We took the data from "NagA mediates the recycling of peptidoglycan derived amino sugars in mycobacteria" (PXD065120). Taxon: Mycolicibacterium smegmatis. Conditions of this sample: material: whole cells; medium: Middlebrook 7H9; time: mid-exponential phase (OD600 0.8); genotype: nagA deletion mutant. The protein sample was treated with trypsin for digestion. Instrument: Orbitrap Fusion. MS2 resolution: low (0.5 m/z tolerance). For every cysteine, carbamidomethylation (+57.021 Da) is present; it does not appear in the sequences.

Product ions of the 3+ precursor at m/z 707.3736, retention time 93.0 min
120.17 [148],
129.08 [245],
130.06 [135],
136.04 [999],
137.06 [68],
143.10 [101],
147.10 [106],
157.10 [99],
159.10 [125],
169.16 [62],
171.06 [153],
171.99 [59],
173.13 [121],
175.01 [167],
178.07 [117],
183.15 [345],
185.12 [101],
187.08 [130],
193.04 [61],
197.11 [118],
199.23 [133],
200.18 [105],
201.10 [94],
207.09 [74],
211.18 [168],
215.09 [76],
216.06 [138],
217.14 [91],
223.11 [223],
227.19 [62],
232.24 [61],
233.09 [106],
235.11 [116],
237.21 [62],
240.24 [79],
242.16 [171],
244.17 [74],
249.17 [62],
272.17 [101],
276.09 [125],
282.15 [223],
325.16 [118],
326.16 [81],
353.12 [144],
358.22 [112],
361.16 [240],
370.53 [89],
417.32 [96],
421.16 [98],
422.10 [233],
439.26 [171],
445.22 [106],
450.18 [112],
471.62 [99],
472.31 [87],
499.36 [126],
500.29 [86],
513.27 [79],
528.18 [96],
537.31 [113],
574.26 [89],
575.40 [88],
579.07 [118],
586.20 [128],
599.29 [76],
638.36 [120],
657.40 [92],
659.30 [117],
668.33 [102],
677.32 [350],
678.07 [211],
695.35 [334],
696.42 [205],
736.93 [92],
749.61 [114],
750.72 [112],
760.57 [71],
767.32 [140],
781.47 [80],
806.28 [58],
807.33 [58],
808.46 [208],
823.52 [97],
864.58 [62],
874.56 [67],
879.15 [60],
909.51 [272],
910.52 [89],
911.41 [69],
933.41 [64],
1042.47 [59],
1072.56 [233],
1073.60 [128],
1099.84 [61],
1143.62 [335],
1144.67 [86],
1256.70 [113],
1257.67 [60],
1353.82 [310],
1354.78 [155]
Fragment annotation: y(1) +K = 147.10, y(4) +DFK = 537.31, y(5) +T = 638.36, y(6) +G = 695.35, y(7) +I = 808.46, y(8) +T = 909.51, y(9) +Y = 1072.56, y(10) +A = 1143.62, y(11) +I = 1256.70, y(12) +P = 1353.82, y(12)²⁺ = 677.32, y(14)²⁺ +LF = 807.33, b(4) = 450.18, b(7) +GLF = 767.32, b(8) +P = 864.58, y(1)-H2O = 129.08, b(2)-H2O = 233.09, b(3)-H2O = 361.16, a(2) = 223.11, Imm-F = 120.17, Imm-Y = 136.04, y(8) iso1 = 910.52, y(9) iso1 = 1073.60, y(10) iso1 = 1144.67, y(11) iso1 = 1257.67, y(12) iso1 = 1354.78
Candidates, best first:
- YSQAGLFPIAYTIGTDFKK - 99%
Precursor mass error: -0.0 ppm
Share of listed intensity explained: 40%
Bond coverage: 12 of 18
From protein: Nitroreductase (MSMEI_1596, I7G631)
Position in protein: 180-198
Species: Mycolicibacterium smegmatis
Order taken from the database: Y1-A4, L6-F7, D16-K18